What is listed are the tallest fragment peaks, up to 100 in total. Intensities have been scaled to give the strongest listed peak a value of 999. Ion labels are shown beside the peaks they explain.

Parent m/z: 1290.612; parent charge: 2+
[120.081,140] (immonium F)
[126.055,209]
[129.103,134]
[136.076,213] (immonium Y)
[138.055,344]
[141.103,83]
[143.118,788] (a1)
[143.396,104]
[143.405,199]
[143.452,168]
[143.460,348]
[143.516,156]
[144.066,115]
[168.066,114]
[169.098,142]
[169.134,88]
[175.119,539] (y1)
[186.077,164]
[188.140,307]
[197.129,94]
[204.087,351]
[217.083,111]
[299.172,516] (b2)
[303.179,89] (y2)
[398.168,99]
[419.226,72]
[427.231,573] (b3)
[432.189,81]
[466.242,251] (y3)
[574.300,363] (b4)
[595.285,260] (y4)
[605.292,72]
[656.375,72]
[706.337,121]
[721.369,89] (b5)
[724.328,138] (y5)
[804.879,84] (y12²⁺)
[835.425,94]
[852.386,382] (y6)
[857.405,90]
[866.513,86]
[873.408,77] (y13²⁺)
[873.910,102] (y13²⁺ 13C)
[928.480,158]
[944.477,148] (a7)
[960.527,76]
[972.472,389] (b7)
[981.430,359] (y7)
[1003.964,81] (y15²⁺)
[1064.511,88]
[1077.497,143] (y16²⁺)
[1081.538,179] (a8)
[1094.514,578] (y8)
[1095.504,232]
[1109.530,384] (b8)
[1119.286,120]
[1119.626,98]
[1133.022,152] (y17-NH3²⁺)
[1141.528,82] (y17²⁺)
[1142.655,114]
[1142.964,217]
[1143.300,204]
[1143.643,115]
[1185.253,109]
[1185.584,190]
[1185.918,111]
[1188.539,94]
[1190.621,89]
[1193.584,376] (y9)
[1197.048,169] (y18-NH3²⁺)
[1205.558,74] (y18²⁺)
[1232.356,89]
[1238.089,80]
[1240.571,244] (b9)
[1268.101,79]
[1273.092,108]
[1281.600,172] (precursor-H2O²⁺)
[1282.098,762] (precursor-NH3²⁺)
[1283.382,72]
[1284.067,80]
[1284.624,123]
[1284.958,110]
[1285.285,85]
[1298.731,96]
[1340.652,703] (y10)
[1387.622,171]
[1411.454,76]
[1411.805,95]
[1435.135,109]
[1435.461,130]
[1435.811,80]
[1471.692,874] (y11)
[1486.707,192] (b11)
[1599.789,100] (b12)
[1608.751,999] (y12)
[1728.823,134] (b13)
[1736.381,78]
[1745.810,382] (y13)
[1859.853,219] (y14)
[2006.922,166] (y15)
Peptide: [+57.0215]-LQQFFNHHMFVLEQEEYQR 90%
Measured neutral mass: 2579.209 Da
Residues the ladder does not order: none

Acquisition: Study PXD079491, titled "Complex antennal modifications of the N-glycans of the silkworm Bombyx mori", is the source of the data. The sample analysed here came from Bombyx mori. The study characterises the N-glycome and N-glycoproteome of the silkworm Bombyx mori larvae and pupae, including virus-susceptible and virus-resistant strains, and finds glucuronylated and phosphorylcholine-modified glycans. The deposited run is a HILIC-enriched tryptic glycopeptide sample used to identify which proteins carry these glycans. Silkworm proteins, HILIC-enriched and trypsin-digested in solution (or gel bands in-gel digested), run on an Ultimate 3000 nano-HPLC with PepMap precolumn and a Q Exactive HF by LC-MS/MS. Peptides were produced with trypsin as the protease. These are HCD spectra acquired on Q Exactive HF.